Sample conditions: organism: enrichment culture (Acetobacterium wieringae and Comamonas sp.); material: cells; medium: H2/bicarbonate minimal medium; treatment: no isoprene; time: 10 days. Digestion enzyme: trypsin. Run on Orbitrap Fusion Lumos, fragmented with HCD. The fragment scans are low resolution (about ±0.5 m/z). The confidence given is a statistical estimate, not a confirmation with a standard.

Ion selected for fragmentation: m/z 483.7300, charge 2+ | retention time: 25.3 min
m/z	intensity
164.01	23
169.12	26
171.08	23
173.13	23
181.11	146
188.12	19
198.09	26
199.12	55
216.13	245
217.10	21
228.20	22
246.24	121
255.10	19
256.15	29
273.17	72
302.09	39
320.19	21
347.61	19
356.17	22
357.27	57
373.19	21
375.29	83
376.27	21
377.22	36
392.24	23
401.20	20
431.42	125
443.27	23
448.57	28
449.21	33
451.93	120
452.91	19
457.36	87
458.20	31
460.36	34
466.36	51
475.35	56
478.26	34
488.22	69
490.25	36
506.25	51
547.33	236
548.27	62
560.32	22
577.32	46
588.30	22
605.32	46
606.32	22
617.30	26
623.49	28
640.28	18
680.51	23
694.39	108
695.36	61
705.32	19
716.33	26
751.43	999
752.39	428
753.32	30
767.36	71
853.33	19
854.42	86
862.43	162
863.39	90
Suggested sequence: SQGFGDEVK (prob. 99%)
Calculated mass: 965.4454 Da | Precursor error: +0.0 ppm | Intensity explained: 65% | Backbone bonds with an ion: 6 of 8 | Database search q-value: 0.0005 | Measured neutral mass: 965.445 Da
Fragment matches:
- 751.43: y7+
- 752.39: y7+ isotope
- 216.13: b2+
- 547.33: y5+
- 862.43: y8-NH3+
- 431.42: y8-H2O++
- 246.24: y2+
- 694.39: y6+
- 863.39: y8-NH3+ isotope
- 375.29: y3+
- 273.17: b3+
- 548.27: y5+ isotope
- 695.36: y6+ isotope
- 357.27: y3-H2O+
- 199.12: b2-NH3+
- 490.25: y4+
- 256.15: b3-NH3+
- 198.09: b2-H2O+
- 392.24: a4+
- 228.20: y2-H2O+
- 188.12: a2+